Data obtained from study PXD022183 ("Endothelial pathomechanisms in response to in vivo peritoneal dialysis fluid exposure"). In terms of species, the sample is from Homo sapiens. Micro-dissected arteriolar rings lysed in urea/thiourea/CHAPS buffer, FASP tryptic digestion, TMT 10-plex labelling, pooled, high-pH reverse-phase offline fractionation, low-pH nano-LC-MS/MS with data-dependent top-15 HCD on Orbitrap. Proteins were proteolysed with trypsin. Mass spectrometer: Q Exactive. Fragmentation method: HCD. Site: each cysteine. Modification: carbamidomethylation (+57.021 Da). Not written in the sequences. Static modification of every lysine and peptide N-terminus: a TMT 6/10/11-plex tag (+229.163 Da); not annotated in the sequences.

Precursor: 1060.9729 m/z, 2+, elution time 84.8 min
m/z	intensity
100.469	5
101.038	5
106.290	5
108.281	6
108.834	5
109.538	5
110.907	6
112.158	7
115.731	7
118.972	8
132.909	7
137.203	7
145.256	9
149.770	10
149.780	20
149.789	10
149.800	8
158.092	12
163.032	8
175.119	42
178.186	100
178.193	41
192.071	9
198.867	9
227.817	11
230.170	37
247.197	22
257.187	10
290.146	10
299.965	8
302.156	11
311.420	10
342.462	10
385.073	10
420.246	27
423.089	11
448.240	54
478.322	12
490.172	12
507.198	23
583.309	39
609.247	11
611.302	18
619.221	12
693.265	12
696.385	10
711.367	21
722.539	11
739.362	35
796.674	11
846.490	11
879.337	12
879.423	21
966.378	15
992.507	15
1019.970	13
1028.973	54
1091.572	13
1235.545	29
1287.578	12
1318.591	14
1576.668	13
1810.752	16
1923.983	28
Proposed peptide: W[+31.9898]YQM[+15.9949]GIVSWGEGCDR (prob. 0.90)
Modifications: dioxidation on W1 and oxidation on M4
Chemical formula: C89[13C]4H134N23[15N]O29S2
Monoisotopic mass: 2119.9295 Da
Precursor error: +0.8 ppm
Marked peaks: 158.092 y1-NH3+, 175.119 y1+, 230.170 cleaved tag, 290.146 y2+, 420.246 a1+, 448.240 b1+, 490.172 y4-NH3+, 507.198 y4+, 583.309 a2+, 611.302 b2+, 693.265 y6+, 711.367 a3+, 739.362 b3+, 879.337 y7+, 879.423 b5-CH4SO+, 966.378 y8+, 992.507 b6-CH4SO+, 1028.973 parent-CH4SO++, 1091.572 b7-CH4SO+, 1235.545 y11+, 1318.591 y12-CH4SO+